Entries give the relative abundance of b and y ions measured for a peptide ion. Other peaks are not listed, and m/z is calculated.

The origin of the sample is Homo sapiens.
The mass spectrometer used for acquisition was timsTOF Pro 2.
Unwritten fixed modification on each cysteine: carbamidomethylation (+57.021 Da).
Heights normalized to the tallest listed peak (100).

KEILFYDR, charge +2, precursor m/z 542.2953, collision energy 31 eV
- m/z 453.209 h 32 label y3
- m/z 484.313 h 13 label b4
- m/z 600.278 h 65 label y4
- m/z 713.362 h 62 label y5
- m/z 826.446 h 100 label y6
- m/z 909.472 h 8 label b7
- m/z 955.488 h 55 label y7

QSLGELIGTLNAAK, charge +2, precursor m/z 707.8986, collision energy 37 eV
- m/z 216.098 h 19 label b2
- m/z 218.150 h 8 label y2
- m/z 289.187 h 7 label y3
- m/z 329.182 h 19 label b3
- m/z 386.203 h 16 label b4
- m/z 403.230 h 7 label y4
- m/z 515.246 h 31 label b5
- m/z 516.314 h 20 label y5
- m/z 617.362 h 27 label y6
- m/z 628.330 h 10 label b6
- m/z 674.383 h 100 label y7
- m/z 741.414 h 13 label b7
- m/z 787.467 h 67 label y8
- m/z 798.436 h 10 label b8
- m/z 899.483 h 6 label b9
- m/z 900.551 h 48 label y9
- m/z 1012.567 h 9 label b10
- m/z 1029.594 h 24 label y10
- m/z 1086.615 h 59 label y11
- m/z 1126.610 h 4 label b11
- m/z 1197.647 h 2 label b12
- m/z 1199.699 h 6 label y12
- m/z 1268.684 h 5 label b13
- m/z 1286.731 h 4 label y13

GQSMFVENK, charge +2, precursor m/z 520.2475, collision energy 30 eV
- m/z 273.119 h 45 label b3
- m/z 390.198 h 50 label y3
- m/z 489.267 h 37 label y4
- m/z 636.335 h 65 label y5
- m/z 767.376 h 39 label y6
- m/z 854.408 h 100 label y7